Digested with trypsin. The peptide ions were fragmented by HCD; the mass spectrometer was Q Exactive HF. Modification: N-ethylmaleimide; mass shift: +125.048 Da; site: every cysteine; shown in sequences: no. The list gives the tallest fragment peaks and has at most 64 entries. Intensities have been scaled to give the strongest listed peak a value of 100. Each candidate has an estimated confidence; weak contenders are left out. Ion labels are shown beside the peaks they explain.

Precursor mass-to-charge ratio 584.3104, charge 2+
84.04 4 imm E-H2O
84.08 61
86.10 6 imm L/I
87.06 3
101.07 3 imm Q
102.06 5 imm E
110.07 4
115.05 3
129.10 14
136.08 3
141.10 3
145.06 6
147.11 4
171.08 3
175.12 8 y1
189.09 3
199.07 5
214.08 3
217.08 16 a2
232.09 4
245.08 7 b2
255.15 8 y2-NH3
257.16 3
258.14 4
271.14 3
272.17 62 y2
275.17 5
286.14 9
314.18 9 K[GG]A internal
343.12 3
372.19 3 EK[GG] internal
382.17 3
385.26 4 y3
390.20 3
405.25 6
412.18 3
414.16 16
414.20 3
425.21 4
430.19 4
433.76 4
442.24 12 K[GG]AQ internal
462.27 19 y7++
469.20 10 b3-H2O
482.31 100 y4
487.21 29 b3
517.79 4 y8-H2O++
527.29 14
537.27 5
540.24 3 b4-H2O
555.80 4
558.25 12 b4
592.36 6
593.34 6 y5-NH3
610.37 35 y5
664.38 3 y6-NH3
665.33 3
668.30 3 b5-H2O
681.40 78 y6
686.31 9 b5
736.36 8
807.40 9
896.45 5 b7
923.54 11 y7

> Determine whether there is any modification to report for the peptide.
Yes, a diglycine remnant of ubiquitin on K3.

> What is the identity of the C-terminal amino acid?
Arginine, written R.

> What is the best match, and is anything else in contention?
DEK[GG]AQPIPR (99%)